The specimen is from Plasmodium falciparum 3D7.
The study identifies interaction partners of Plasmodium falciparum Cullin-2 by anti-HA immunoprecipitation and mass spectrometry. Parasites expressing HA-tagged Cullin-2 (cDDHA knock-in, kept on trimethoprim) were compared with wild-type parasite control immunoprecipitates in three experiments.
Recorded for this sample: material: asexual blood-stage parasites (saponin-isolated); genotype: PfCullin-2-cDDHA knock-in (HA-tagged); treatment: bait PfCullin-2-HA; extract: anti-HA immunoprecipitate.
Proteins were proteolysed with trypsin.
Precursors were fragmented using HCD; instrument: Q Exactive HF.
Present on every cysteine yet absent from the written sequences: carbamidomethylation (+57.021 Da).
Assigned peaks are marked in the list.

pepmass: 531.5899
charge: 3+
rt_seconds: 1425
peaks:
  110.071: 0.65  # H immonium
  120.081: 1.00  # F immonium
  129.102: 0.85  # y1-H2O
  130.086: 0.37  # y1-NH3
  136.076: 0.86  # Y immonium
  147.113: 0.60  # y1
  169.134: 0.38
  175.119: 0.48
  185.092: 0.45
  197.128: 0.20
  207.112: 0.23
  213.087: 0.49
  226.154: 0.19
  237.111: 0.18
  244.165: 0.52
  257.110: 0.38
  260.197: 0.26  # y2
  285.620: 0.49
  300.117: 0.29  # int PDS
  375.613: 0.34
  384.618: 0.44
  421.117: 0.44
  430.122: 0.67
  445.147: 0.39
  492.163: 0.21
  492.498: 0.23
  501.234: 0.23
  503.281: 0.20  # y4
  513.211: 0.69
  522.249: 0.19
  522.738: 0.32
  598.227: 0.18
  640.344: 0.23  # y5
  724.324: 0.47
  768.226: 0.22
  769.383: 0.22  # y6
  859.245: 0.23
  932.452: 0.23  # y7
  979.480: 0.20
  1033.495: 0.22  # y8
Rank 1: LPDSFTYEHNELK [99%]
Modifications: none | Chemical formula: C72H105N17O24 | Monoisotopic mass: 1591.7518 Da | Precursor mass error: -2.5 ppm | Share of listed intensity explained: 39% | Bond coverage: 7 of 12 | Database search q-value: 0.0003 | Taxon: Plasmodium falciparum | Precursor neutral mass: 1591.748 Da